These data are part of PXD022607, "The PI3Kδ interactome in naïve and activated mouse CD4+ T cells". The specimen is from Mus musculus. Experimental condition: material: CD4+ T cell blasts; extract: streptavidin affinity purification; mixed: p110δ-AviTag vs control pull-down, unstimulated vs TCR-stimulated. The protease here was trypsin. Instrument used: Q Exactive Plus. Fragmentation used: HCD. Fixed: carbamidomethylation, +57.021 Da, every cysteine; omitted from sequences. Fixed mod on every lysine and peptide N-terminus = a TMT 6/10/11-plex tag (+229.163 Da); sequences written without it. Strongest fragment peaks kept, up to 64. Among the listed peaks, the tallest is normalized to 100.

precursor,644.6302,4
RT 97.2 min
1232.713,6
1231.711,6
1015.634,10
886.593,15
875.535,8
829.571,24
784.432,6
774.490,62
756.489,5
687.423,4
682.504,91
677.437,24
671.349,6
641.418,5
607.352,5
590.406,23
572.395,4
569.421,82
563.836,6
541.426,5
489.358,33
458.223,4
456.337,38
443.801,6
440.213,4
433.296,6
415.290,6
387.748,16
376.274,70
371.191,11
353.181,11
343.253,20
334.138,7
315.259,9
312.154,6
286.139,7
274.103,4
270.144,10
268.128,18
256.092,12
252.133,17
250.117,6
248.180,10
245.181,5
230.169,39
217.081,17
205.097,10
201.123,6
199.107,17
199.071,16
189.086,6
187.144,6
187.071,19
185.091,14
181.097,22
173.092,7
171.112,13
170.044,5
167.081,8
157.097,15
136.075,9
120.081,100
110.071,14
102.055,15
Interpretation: ILLLFGESELSPTATPSTLK [high]
Mods: only the fixed ones
Calculated mass: 2574.4926 Da
Cleavages seen: 14 of 19
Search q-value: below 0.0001
Source protein: NFATC2-interacting protein (Nfatc2ip, O09130)
Protein's organism: Mus musculus
Residues whose order the peaks leave open: S8-E9, L10-A14
Fragment annotation: 376.274 y1+, 489.358 y2+, 245.181 y2++, 590.406 y3+, 677.437 y4+, 774.490 y5+, 387.748 y5++, 875.535 y6+, 343.253 b1+, 456.337 b2+, 569.421 b3+, 682.504 b4+, 829.571 b5+, 886.593 b6+, 1015.634 b7+, 1231.711 b9+, 572.395 y3-H2O+, 563.836 y9-H2O++, 607.352 y10-H2O++, 315.259 a1+, 541.426 a3+, 157.097 int. SP-CO, 167.081 int. SP-H2O, 171.112 int. PT-CO, 173.092 int. TA, 181.097 int. PT-H2O, 185.091 int. SP, 187.071 int. GE, 189.086 int. ST, 199.071 int. ES-H2O, 199.107 int. PT, 201.123 int. LS, 205.097 int. FG, 217.081 int. ES, 252.133 int. PTA-H2O, 256.092 int. GES-H2O, 268.128 int. SPT-H2O, 270.144 int. PTA, 274.103 int. GES, 286.139 int. SPT, 334.138 int. FGE, 371.191 int. PTAT, 102.055 imm. E, 120.081 imm. F, 230.169 whole tag, 1232.713 b9+ M+1